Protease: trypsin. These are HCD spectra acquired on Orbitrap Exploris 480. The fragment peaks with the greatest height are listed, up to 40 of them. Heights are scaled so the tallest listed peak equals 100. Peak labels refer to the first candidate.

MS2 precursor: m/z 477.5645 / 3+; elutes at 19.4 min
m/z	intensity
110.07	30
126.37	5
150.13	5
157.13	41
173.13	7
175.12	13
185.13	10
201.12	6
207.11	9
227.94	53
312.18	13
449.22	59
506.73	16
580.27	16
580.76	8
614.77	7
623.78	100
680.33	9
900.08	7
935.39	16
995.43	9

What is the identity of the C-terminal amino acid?
Arginine, R.

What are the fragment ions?
m/z 623.78: y10²⁺
m/z 449.22: y7²⁺
m/z 157.13: a2
m/z 110.07: immonium H
m/z 506.73: y8²⁺
m/z 580.27: y9²⁺
m/z 312.18: y2
m/z 175.12: y1
m/z 185.13: b2
m/z 680.33: y11²⁺
m/z 995.43: y8-NH3
m/z 173.13: internal LS-CO
m/z 614.77: y10-H2O²⁺
m/z 201.12: internal LS

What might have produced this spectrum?
ALSFDNRGEEHR, very strong, 99%

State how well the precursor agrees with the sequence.
By calculation the m/z is 477.5639, which means an error of +1.3 ppm.

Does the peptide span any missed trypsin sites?
Missed cleavages: 1; C-terminal to R7.

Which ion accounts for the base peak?
m/z 623.78 = y10²⁺; the last 10 residues (SFDNRGEEHR), charge 2+.

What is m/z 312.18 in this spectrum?
m/z 312.18 corresponds to y2, i.e. the last 2 residues (HR), charge 1+.